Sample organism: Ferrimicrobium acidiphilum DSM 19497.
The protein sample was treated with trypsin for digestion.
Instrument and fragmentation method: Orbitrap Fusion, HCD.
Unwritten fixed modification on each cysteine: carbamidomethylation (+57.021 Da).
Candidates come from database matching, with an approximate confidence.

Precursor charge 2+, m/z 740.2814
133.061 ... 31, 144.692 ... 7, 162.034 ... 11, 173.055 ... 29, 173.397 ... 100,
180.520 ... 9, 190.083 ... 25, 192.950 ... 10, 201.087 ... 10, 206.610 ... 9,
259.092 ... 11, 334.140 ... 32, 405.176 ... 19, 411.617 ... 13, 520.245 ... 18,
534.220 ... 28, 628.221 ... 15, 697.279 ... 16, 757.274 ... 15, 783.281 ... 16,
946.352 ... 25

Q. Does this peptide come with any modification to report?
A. Modifications to report: none.

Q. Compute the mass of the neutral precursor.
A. It is 1478.548 Da, since (m/z − 1.00728) × 2 gives that value.

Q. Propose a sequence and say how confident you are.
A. DAFAEYGYDEEGN
Estimated confidence: 99%

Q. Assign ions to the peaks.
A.
y1: 133.061
y2-NH3: 173.055
y2: 190.083
int(AE): 201.087
int(EE): 259.092
b3: 334.140
b4: 405.176
b5: 534.220
b6: 697.279
y7: 783.281
y8: 946.352

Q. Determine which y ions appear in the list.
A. y1, y2, y7 and y8.

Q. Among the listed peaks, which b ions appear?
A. b3, b4, b5 and b6.

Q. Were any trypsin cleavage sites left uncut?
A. No, none.